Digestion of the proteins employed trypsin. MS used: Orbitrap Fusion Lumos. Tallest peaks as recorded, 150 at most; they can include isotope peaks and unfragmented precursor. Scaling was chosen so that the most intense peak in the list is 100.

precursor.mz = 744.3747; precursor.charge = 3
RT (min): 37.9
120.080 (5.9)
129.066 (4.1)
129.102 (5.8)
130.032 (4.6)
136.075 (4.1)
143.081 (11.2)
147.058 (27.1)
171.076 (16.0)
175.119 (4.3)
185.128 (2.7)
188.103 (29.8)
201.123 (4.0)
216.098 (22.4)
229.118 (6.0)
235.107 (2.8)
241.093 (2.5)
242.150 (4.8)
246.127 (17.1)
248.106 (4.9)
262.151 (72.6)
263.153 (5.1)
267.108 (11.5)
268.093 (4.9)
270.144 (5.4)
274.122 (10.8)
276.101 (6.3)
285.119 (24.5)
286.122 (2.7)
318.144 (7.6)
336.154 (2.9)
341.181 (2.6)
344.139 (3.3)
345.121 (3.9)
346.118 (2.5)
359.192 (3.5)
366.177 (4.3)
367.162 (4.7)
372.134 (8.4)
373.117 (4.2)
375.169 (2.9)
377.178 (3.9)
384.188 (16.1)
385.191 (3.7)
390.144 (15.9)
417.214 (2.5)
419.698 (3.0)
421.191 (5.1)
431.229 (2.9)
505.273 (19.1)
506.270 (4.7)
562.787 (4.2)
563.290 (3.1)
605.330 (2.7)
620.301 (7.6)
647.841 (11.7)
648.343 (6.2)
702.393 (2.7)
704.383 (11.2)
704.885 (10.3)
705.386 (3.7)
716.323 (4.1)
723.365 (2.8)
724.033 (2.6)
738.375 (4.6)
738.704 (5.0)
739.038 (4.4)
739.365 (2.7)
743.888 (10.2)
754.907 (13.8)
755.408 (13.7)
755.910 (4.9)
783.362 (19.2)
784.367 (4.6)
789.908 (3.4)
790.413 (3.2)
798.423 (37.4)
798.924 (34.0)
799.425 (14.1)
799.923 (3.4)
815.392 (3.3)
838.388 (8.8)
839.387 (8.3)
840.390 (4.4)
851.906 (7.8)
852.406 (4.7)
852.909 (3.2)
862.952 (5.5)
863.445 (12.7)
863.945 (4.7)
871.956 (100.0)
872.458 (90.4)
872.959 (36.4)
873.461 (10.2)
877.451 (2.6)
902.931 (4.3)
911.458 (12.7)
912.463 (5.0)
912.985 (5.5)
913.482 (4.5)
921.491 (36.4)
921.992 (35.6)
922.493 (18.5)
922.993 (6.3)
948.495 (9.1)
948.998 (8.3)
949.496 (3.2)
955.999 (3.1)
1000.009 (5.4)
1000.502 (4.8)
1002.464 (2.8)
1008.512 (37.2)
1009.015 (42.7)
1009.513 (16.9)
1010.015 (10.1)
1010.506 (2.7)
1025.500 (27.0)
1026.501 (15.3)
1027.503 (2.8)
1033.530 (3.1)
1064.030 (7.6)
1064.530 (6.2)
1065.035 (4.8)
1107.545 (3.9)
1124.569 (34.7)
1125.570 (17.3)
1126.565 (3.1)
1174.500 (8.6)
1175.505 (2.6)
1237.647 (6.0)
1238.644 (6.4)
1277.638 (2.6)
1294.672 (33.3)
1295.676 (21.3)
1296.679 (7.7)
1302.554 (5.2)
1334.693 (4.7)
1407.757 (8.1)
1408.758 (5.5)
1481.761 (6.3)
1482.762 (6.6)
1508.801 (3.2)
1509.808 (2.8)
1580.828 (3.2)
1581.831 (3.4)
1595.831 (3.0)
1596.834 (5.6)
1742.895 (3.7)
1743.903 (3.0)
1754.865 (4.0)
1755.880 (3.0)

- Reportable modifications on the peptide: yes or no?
  Yes; carbamidomethylation on C3.

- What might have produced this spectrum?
  1. NTC[Carbamidomethyl]VFSTLAIVNKYDKDSR: high

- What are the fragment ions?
  y1 = 175.119, y2 = 262.151, y3 = 377.178, y4 = 505.273, y5 = 620.301, y6 = 783.362, y7 = 911.458, y8 = 1025.500, y9 = 1124.569, y9++ = 562.787, y10 = 1237.647, y17++ = 1008.512, b2 = 216.098, b10 = 1107.545, y17-NH3++ = 1000.009, a2 = 188.103, p-H2O+++ = 738.375, internal FST-H2O = 318.144, internal FST = 336.154, immonium F = 120.080, immonium Y = 136.075, y2 M+1 = 263.153, y9++ M+1 = 563.290, p-H2O+++ M+1 = 738.704, p-H2O+++ M+2 = 739.038, y6 M+1 = 784.367, y7 M+1 = 912.463, y17++ M+1 = 1009.015, y17++ M+2 = 1009.513, y17++ M+3 = 1010.015, y8 M+1 = 1026.501, y8 M+2 = 1027.503, y9 M+1 = 1125.570, y9 M+2 = 1126.565, y10 M+1 = 1238.644

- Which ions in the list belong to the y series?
  y1, y2, y3, y4, y5, y6, y7, y8, y9, y10 and y17.

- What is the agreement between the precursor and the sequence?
  From the calculated m/z, 744.3757, an error of -1.3 ppm follows.

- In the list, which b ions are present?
  b2 and b10.

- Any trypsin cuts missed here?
  Yes, 2; the enzyme did not cut after K13 and K16.